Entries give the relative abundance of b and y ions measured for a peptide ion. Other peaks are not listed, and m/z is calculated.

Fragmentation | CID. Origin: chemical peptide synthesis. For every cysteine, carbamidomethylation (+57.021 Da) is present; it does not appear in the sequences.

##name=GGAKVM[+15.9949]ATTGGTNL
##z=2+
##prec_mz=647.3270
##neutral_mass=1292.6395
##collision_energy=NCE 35
#mass/charge	abundance	assignment
246.145	193	y2
314.182	97	b4
347.193	97	y3
404.214	129	y4
413.251	226	b5
417.213	32	b9^2
445.724	64	b10^2
461.235	322	y5
474.234	64	b11^2
524.758	290	b12^2
554.787	226	y11^2
560.286	838	b6
562.283	838	y6
581.780	838	b13^2
590.306	870	y12^2
618.816	322	y13^2
631.323	774	b7
663.331	354	y7
732.371	999	b8
734.368	677	y8
833.419	677	b9
881.403	290	y9
890.440	290	b10
947.461	290	b11
980.472	193	y10
1048.509	709	b12
1162.552	32	b13
END

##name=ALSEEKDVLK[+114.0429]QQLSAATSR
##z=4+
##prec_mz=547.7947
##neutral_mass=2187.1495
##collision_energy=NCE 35
#mass/charge	abundance	assignment
185.128	110	b2
217.622	20	y4^2
253.140	40	y5^2
262.151	50	y2
272.160	20	b3
296.656	110	y6^2
329.674	20	b6^2
353.198	30	y7^2
363.199	260	y3
387.187	60	b7^2
401.203	20	b4
401.886	20	y10^3
409.891	10	b10^3
417.227	60	y8^2
434.236	480	y4
436.722	80	b8^2
439.581	10	y11^3
452.577	10	b11^3
472.604	100	y12^3
481.257	100	y9^2
493.264	200	b9^2
495.263	110	b12^3
505.273	500	y5
510.946	70	y13^3
530.246	120	b5
532.958	759	b13^3
561.969	250	b14^3
585.648	170	b15^3
592.305	689	y6
596.659	80	y15^3
602.326	360	y10^2
609.327	210	b16^3
614.333	140	b10^2
639.673	70	y16^3
643.009	240	b17^3
658.868	250	y11^2
668.683	999	y17^3
672.020	40	b18^3
678.362	60	b11^2
705.389	80	y7
706.378	70	y18^3
708.402	80	y12^2
742.391	230	b12^2
765.915	30	y13^2
773.368	60	b7
798.933	270	b13^2
833.448	60	y8
842.449	110	b14^2
872.436	110	b8
877.968	110	b15^2
985.520	80	b9
END

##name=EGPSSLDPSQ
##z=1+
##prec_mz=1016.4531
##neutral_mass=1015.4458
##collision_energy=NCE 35
#mass/charge	abundance	assignment
331.161	360	y3
446.188	270	y4
559.272	80	y5
571.272	80	b6
646.304	110	y6
686.299	999	b7
783.352	20	b8
830.389	470	y8
870.384	370	b9
887.411	80	y9
END

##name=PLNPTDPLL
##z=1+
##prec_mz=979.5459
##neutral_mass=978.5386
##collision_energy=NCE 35
#mass/charge	abundance	assignment
325.187	130	b3
342.239	40	y3
422.240	10	b4
457.266	20	y4
523.287	30	b5
638.314	999	b6
655.366	330	y6
735.367	10	b7
769.409	130	y7
848.451	250	b8
END

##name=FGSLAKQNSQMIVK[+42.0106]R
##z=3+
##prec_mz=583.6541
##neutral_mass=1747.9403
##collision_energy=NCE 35
#mass/charge	abundance	assignment
175.119	40	y1
205.097	60	b2
222.650	20	y3^2
279.192	60	y4^2
292.129	80	b3
344.712	130	y5^2
345.224	200	y2
405.213	70	b4
408.742	80	y6^2
423.727	20	b8^2
444.293	899	y3
452.258	120	y7^2
467.243	130	b9^2
476.250	250	b5
509.279	180	y8^2
531.272	599	b10^2
557.377	979	y4
573.308	70	y9^2
596.793	380	b11^2
604.345	120	b6
637.356	260	y10^2
653.335	330	b12^2
672.874	529	y11^2
688.417	999	y5
702.869	120	b13^2
729.417	190	y12^2
732.404	20	b7
772.932	320	y13^2
787.922	200	b14^2
801.443	180	y14^2
816.476	210	y6
846.447	90	b8
903.508	20	y7
933.479	90	b9
1061.537	70	b10
1192.578	30	b11
END

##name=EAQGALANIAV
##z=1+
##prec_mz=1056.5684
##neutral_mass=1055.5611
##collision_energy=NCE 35
#mass/charge	abundance	assignment
570.288	20	b6
600.372	20	y6
641.325	100	b7
728.430	40	y8
755.368	80	b8
856.489	30	y9
868.452	999	b9
939.489	529	b10
END

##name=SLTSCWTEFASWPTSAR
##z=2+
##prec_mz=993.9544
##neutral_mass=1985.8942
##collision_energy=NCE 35
#mass/charge	abundance	assignment
333.188	10	y3
434.236	20	y4
531.289	999	y5
549.234	10	b5
626.801	20	y11^2
717.368	390	y6
719.841	20	y12^2
735.313	30	b6
799.856	10	y13^2
804.400	450	y7
836.361	30	b7
843.372	40	y14^2
875.437	220	y8
893.896	50	y15^2
950.438	60	y16^2
965.403	140	b8
1022.505	210	y9
1112.472	80	b9
1151.548	120	y10
1183.509	110	b10
1252.596	260	y11
1270.541	130	b11
1438.675	420	y12
1456.620	200	b12
1598.706	20	y13
1685.738	10	y14
1741.753	10	b15
1812.790	20	b16
END

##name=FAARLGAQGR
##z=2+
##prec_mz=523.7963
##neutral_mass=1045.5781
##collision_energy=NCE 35
#mass/charge	abundance	assignment
175.119	206	y1
219.113	301	b2
232.140	79	y2
244.632	32	y5^2
290.150	95	b3
308.682	32	b6^2
344.200	16	b7^2
360.199	111	y3
379.225	159	y7^2
408.230	16	b8^2
414.744	190	y8^2
431.236	159	y4
436.741	79	b9^2
446.251	444	b4
450.262	174	y9^2
488.258	904	y5
559.335	127	b5
601.342	999	y6
616.357	159	b6
687.394	285	b7
757.443	63	y7
815.452	380	b8
828.480	48	y8
872.474	444	b9
899.517	79	y9
END

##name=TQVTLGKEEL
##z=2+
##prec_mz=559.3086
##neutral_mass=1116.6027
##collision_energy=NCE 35
#mass/charge	abundance	assignment
230.114	529	b2
261.145	50	y2
288.155	10	y5^2
329.182	320	b3
390.187	40	y3
395.221	20	y7^2
429.240	120	b8^2
430.230	160	b4
444.755	50	y8^2
493.761	779	b9^2
508.785	90	y9^2
518.282	110	y4
543.314	250	b5
575.304	699	y5
600.335	60	b6
688.388	290	y6
728.430	90	b7
789.435	869	y7
857.473	200	b8
888.504	999	y8
986.515	360	b9
END

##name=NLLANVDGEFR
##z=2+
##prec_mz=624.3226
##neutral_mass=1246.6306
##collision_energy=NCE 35
#mass/charge	abundance	assignment
228.134	180	b2
322.187	220	y2
341.218	420	b3
412.255	170	b4
451.230	30	y3
508.251	310	y4
510.759	210	y9^2
526.298	80	b5
567.301	40	y10^2
722.347	180	y6
740.394	90	b7
836.390	509	y7
907.427	999	y8
926.458	70	b9
1020.511	669	y9
1073.526	40	b10
END

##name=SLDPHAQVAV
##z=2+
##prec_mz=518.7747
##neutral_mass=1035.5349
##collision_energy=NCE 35
#mass/charge	abundance	assignment
189.123	175	y2
201.123	165	b2
288.192	41	y3
316.150	175	b3
416.250	144	y4
418.717	31	y8^2
424.717	72	b8^2
460.235	999	b9^2
475.259	21	y9^2
487.287	41	y5
550.262	41	b5
621.299	31	b6
624.346	21	y6
721.399	299	y7
749.358	124	b7
836.426	484	y8
848.426	484	b8
919.463	381	b9
END

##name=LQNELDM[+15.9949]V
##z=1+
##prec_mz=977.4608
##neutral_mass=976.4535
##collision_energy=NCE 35
#mass/charge	abundance	assignment
356.193	50	b3
380.149	110	y3
485.235	330	b4
493.233	230	y4
598.320	509	b5
622.275	120	y5
713.346	999	b6
736.318	919	y6
860.382	939	b7
864.377	50	y7
END